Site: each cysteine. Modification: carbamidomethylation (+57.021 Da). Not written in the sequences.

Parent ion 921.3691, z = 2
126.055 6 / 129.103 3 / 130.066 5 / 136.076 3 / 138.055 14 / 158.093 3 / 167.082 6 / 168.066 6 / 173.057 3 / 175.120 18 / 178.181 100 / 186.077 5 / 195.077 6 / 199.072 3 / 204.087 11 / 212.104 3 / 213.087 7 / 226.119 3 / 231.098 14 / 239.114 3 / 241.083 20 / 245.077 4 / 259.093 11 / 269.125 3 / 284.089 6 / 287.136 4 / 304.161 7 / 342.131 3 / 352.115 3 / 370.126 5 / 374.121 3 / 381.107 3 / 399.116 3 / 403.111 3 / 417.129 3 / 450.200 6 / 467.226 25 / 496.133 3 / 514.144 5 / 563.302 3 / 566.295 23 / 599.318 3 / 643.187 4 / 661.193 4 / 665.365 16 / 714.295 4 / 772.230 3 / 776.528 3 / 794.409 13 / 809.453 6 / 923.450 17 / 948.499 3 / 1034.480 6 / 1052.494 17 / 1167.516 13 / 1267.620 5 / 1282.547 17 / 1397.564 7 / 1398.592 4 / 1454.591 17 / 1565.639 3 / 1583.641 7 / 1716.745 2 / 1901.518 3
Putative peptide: EEEGDDDEEEVVYER
ID confidence: 99%
PTMs: none; Formula: C74H108N18O37; Theoretical neutral mass: 1840.7123 Da; Error: +6.2 ppm; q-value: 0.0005; Protein match: 17S U2 SnRNP complex component HTATSF1 (Htatsf1, Q8BGC0); Protein positions: 625-639; Species: Mus musculus; Precursor neutral mass: 1840.724 Da; Order taken from the database: none
Peaks accounted for:
imm Y	136.076
y1-NH3	158.093
int GD	173.057
y1	175.120
a2	231.098
b2-H2O	241.083
int DE	245.077
b2	259.093
y2-NH3	287.136
y2	304.161
b3-H2O	370.126
int DEE	374.121
int GDDD	403.111
int EGDD	417.129
y3-NH3	450.200
y3	467.226
y4	566.295
y5	665.365
b7-H2O	772.230
y6	794.409
y7	923.450
y8-H2O	1034.480
y8	1052.494
y9	1167.516
y10	1282.547
y11	1397.564
y12	1454.591
y13-H2O	1565.639
y13	1583.641

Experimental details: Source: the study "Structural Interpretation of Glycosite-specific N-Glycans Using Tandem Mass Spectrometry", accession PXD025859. Conditions of this sample: organism: Mus musculus; material: brain; treatment: fucosidase. Digestion protease: trypsin. These are HCD spectra acquired on Orbitrap Fusion Lumos.